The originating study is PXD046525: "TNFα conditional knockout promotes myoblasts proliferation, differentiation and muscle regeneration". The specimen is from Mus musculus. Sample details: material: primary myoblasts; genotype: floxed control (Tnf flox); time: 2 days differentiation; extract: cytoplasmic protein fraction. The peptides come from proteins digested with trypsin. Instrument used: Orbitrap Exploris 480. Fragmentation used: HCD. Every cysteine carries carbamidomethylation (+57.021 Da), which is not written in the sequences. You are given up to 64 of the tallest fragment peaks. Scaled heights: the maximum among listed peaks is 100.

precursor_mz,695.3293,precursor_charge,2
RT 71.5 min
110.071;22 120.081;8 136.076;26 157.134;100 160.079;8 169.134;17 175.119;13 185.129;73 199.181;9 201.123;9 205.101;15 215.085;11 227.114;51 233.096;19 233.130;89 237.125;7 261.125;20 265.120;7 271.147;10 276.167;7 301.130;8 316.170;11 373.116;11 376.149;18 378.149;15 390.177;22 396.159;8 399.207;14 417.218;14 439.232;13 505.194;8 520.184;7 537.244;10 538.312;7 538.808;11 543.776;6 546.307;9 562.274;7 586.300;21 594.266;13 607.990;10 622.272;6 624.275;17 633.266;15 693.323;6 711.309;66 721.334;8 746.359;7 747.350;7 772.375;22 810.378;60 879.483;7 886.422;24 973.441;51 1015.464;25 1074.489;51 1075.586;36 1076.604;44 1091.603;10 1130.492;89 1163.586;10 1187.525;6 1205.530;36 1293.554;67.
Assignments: 227.114 (y2 +HA), 390.177 (y3 +Y), 537.244 (y4 +F), 624.275 (y5 +S), 711.309 (y6 +S), 810.378 (y7 +V), 973.441 (y8 +Y), 1074.489 (y9 +T), 1205.530 (y10 +M), 185.129 (b2 +AI), 316.170 (b3 +M), 417.218 (b4 +T), 1187.525 (y10-H2O), 594.266 (y10-H2O 2+), 399.207 (b4-H2O), 562.274 (b5-H2O), 157.134 (a2), 205.101 (int. MT-CO), 215.085 (int. MT-H2O), 233.096 (int. MT), 237.125 (int. TY-CO), 265.120 (int. TY), 301.130 (int. YH), 378.149 (int. MTY-H2O), 396.159 (int. MTY), 110.071 (Imm-H), 120.081 (Imm-F), 136.076 (Imm-Y)
Sequences that fit:
1) AIMTYVSSFYHA, 99%
Mods: none
Calculated mass: 1388.6435 Da
Cleavage: one end was not made by the enzyme
Residues whose order the peaks leave open: A1-I2, H11-A12